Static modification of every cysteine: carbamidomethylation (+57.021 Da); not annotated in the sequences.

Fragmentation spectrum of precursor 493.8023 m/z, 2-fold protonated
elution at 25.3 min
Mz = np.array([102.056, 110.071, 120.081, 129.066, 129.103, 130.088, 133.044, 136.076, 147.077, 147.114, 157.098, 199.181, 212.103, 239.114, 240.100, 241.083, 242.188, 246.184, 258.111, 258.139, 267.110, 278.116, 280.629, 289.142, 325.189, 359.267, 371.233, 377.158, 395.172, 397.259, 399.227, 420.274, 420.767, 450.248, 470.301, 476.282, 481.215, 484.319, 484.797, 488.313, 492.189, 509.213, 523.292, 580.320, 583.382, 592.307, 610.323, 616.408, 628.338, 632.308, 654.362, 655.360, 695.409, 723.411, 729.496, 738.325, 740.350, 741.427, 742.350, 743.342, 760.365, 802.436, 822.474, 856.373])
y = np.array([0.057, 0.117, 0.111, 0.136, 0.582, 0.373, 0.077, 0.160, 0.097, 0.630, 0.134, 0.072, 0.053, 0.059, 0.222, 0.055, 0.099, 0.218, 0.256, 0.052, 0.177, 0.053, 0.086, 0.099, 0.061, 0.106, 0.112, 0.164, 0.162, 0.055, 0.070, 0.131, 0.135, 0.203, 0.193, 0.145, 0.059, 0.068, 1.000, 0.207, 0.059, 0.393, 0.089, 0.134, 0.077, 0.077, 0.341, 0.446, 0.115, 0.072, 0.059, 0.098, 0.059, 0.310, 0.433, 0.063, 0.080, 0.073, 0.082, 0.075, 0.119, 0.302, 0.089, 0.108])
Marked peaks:
147.114  y1
246.184  y2
359.267  y3
488.313  y4
616.408  y5
729.496  y6
258.111  b2
628.338  b5
741.427  b6
129.103  y1-H2O
130.088  y1-NH3
470.301  y4-H2O
420.274  y7-H2O(2+)
420.767  y7-NH3(2+)
240.100  b2-H2O
241.083  b2-NH3
610.323  b5-H2O
723.411  b6-H2O
822.474  b7-H2O
102.056  a1
484.797  precursor-H2O(2+)
242.188  internal IK
371.233  internal IKE
484.319  internal IKEI
Best hit: EQIKEIVK
Confidence: 0.99
Alternative assignments: -
Mods: none | Calculated mass: 985.5808 Da | Matched intensity: 59% | Backbone bonds with an ion: 6 of 7

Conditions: Enzymatic digestion was performed using trypsin. The fragmentation method was HCD, and the measurements were made on Orbitrap Fusion Lumos.